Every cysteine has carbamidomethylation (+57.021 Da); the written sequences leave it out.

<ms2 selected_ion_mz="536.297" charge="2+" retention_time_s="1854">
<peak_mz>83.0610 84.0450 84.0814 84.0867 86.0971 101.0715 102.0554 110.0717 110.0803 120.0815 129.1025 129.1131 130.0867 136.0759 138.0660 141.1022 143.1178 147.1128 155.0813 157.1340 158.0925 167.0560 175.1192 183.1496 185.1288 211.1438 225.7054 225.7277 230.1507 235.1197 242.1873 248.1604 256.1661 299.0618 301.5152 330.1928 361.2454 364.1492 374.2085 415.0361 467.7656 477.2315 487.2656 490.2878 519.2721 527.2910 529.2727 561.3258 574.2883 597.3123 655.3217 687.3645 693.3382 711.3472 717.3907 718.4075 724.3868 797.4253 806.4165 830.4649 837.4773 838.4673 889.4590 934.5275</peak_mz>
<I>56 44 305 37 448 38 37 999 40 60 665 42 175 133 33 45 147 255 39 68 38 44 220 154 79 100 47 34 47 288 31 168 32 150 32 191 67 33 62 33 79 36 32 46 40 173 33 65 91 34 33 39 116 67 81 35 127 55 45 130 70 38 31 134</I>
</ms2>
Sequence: HPLYAELTK
Reliability: 99%
Theoretical neutral mass: 1070.5760 Da; Bond coverage: 8 of 8; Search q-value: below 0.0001; Organism: Streptomyces peucetius; Order not fixed by the main ion series: none
Peak annotations:
| m/z | ion |
|---|---|
| 84.0450 | imm. E-H2O |
| 84.0814 | imm. K-NH3 |
| 86.0971 | imm. L/I |
| 102.0554 | imm. E |
| 110.0717 | imm. H |
| 129.1025 | y1-H2O |
| 130.0867 | y1-NH3 |
| 136.0759 | imm. Y |
| 147.1128 | y1 |
| 183.1496 | int(PL-CO) |
| 211.1438 | int(PL) |
| 230.1507 | y2-H2O |
| 235.1197 | b2 |
| 248.1604 | y2 |
| 330.1928 | b3-H2O |
| 361.2454 | y3 |
| 364.1492 | int(YAE) |
| 374.2085 | int(PLY) |
| 467.7656 | y8++ |
| 477.2315 | int(LYAE) |
| 490.2878 | y4 |
| 527.2910 | prec-H2O++ |
| 561.3258 | y5 |
| 574.2883 | int(PLYAE) |
| 693.3382 | b6-H2O |
| 711.3472 | b6 |
| 724.3868 | y6 |
| 806.4165 | b7-H2O |
| 837.4773 | y7 |
| 934.5275 | y8 |

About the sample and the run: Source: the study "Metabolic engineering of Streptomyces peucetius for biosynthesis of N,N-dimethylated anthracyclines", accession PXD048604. The sample was prepared from Streptomyces peucetius subsp. caesius. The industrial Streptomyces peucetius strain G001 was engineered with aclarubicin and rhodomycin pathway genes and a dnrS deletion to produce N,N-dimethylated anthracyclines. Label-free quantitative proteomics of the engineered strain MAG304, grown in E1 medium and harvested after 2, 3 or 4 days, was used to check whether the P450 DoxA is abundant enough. Enzyme: trypsin. The instrument in this experiment was Q Exactive HF; ions were fragmented by HCD.